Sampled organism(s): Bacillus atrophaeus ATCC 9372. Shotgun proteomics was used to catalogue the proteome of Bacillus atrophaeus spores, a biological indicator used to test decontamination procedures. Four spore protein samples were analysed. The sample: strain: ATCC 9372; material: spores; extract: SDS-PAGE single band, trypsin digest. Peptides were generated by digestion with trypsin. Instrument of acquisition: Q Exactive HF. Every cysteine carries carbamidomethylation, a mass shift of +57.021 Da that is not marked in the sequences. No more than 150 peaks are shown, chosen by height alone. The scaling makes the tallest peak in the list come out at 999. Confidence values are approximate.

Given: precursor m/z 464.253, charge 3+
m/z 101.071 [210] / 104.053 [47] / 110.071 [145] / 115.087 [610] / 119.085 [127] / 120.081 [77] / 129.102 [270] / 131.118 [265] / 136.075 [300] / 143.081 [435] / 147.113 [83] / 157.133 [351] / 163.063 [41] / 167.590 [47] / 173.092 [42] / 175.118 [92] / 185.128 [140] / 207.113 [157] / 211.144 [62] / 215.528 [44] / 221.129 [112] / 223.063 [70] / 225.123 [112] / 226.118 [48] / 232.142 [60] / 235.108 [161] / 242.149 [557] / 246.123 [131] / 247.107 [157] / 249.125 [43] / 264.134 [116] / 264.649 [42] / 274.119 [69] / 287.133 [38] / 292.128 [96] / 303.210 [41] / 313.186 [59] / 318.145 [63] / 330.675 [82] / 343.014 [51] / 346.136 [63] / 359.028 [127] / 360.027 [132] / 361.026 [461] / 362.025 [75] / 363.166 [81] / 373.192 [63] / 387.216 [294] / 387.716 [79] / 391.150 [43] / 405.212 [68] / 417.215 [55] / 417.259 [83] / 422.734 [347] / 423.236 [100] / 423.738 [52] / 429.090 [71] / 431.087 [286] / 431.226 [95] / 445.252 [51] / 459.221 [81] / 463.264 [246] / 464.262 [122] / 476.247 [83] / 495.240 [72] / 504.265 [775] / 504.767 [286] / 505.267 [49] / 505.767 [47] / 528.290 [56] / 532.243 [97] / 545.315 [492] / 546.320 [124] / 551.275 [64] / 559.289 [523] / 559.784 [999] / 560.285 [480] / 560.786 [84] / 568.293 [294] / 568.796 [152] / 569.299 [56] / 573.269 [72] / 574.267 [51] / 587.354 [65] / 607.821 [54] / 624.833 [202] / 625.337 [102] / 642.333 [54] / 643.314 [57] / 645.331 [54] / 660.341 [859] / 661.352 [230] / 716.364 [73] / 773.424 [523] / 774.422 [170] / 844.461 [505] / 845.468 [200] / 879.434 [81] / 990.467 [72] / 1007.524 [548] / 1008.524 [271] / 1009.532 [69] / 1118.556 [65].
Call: AAIQYAIDQNRK
Confidence: 99%
Next best: -
Modified residues: none
Monoisotopic mass: 1389.7365 Da
Cleavages seen: 10 of 11
Observed mass: 1389.737 Da
Residues the ladder does not order: none
Explained peaks: 147.113 is y1, 303.210 is y2, 417.259 is y3, 545.315 is y4, 660.341 is y5, 330.675 is y5++, 773.424 is y6, 387.216 is y6++, 844.461 is y7, 422.734 is y7++, 1007.524 is y8, 504.265 is y8++, 568.293 is y9++, 624.833 is y10++, 143.081 is b2, 129.102 is y1-H2O, 528.290 is y4-NH3, 264.649 is y4-NH3++, 642.333 is y5-H2O, 643.314 is y5-NH3, 1118.556 is y9-NH3, 559.289 is y9-H2O++, 559.784 is y9-NH3++, 115.087 is a2, 157.133 is int(AI-CO), 185.128 is int(AI), 207.113 is int(YA-CO), 235.108 is int(YA), 242.149 is int(IQ), 264.134 is int(QY-CO), 292.128 is int(QY), 313.186 is int(AIQ), 363.166 is int(QYA), 405.212 is int(IQY), 476.247 is int(AIQY), 101.071 is imm Q, 136.075 is imm Y, 387.716 is y6++ 13C, 423.236 is y7++ 13C, 423.738 is y7++ 13C2, 504.767 is y8++ 13C, 505.267 is y8++ 13C2, 505.767 is y8++ 13C3, 546.320 is y4 13C, 560.285 is y9-NH3++ 13C, 560.786 is y9-NH3++ 13C2, 568.796 is y9++ 13C, 569.299 is y9++ 13C2, 625.337 is y10++ 13C, 774.422 is y6 13C, 845.468 is y7 13C, 1008.524 is y8 13C, 1009.532 is y8 13C2